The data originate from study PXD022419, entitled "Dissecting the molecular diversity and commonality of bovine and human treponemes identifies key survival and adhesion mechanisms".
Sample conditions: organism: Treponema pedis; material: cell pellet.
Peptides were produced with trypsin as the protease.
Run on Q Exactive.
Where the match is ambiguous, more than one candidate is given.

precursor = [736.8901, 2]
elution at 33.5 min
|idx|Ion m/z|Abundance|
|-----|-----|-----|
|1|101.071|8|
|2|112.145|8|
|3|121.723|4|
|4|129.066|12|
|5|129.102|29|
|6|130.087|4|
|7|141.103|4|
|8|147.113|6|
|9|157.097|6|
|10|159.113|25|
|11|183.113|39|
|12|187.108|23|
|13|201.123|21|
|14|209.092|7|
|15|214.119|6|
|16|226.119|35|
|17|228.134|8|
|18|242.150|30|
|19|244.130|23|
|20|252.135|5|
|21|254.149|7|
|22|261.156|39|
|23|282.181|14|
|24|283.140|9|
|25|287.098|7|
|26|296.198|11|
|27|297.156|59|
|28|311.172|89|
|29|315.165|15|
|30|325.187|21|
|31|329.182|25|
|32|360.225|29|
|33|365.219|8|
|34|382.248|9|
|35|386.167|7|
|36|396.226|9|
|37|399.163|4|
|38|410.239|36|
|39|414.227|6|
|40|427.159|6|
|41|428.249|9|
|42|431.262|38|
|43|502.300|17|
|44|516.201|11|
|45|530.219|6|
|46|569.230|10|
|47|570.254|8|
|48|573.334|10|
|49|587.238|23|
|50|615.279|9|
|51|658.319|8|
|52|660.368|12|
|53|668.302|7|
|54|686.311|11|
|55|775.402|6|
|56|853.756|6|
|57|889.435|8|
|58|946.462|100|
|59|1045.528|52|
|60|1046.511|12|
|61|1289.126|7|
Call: GAISVVGGGDSAAAVNK (0.99)
Formula: C61H105N19O23
Precursor error: +1.7 ppm
Bonds covered: 14 of 16
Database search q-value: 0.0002
From protein: Phosphoglycerate kinase (pgk, S5ZMT7)
Observed mass: 1471.766 Da
Interpreted peaks:
101.07 a_2
129.07 b_2
129.10 y_1-H2O
130.09 y_1-NH3
147.11 y_1
157.10 internal-VG
159.11 internal-SV-CO
183.11 internal-IS-H2O
187.11 internal-SV
201.12 internal-IS
214.12 internal-VN
242.15 b_3
244.13 y_2-NH3
261.16 y_2
287.10 internal-GGGD
311.17 b_4-H2O
329.18 b_4
360.23 y_3
410.24 b_5-H2O
428.25 b_5
431.26 y_4
502.30 y_5
573.33 y_6
660.37 y_7
775.40 y_8
889.44 y_10
946.46 y_11
1045.53 y_12